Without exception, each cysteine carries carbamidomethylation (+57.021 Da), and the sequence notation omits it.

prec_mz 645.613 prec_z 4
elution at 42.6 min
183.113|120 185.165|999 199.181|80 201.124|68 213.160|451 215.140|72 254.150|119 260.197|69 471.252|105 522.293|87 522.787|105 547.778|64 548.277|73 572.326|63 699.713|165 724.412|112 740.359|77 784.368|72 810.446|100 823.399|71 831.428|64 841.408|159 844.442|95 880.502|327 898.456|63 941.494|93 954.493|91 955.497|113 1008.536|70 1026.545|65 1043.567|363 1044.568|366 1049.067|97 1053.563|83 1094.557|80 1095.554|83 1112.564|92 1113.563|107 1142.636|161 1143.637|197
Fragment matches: {"y2 +LK": 260.197, "y6": 724.412, "y8 +GV": 880.502, "y9 +Y": 1043.567, "y10 +V": 1142.636, "b2 +VI": 213.160, "y9-NH3": 1026.545, "a2": 185.165, "internal IS-H2O": 183.113, "internal IS": 201.124, "internal TI": 215.140, "y9 iso1": 1044.568, "y10 iso1": 1143.637}
Candidates:
1. VIISAPGGKDVDATIVYGVNHNVLK (0.90)
PTMs: none
Elemental formula: C116H191N31O35
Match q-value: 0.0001

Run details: Origin (species): Burkholderia sp. H5.7(2011). The sample: strain: SRS-46; genome: SAMN08567954; material: cells; treatment: untreated (no uranium); dose: 0 µM uranium; time: 1 day; medium: 4 M medium with 0.04% yeast extract. The protease used was trypsin. The data come from Q Exactive.